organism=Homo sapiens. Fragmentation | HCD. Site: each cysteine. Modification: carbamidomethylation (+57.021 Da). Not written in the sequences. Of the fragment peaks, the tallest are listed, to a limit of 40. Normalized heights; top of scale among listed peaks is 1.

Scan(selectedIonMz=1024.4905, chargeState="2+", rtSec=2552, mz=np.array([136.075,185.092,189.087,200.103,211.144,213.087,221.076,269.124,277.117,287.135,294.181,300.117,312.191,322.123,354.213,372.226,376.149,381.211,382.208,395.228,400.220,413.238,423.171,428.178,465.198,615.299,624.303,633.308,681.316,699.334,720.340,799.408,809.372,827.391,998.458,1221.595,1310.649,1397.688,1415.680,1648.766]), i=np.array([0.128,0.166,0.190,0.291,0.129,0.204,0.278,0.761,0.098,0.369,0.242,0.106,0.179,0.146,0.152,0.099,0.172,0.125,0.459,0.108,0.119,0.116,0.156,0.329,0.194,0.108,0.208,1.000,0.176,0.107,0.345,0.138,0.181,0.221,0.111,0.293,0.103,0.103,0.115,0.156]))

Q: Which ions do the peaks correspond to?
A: internal PS (185.092) | internal TS (189.087) | b2 (200.103) | internal LP (211.144) | y2 (221.076) | b3-18 (269.124) | b3 (287.135) | internal PLT-18 (294.181) | internal PSD (300.117) | internal PLT (312.191) | y3 (322.123) | a4 (372.226) | b4-18 (382.208) | b4 (400.220) | internal PLTT (413.238) | y4 (423.171) | internal PSDQ (428.178) | y6-18 (615.299) | y6 (633.308) | b7-18 (681.316) | b7 (699.334) | y7 (720.340) | b8-18 (809.372) | b8 (827.391) | y12 (1221.595) | b13-18 (1310.649) | b14 (1415.680) | y16 (1648.766)

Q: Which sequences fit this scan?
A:
* AQSLPSDQPVGTFSPLTTSD (almost certain, 99%)

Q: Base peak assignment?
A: The peak at m/z 633.308 is y6: the last 6 residues (PLTTSD), charge 1+.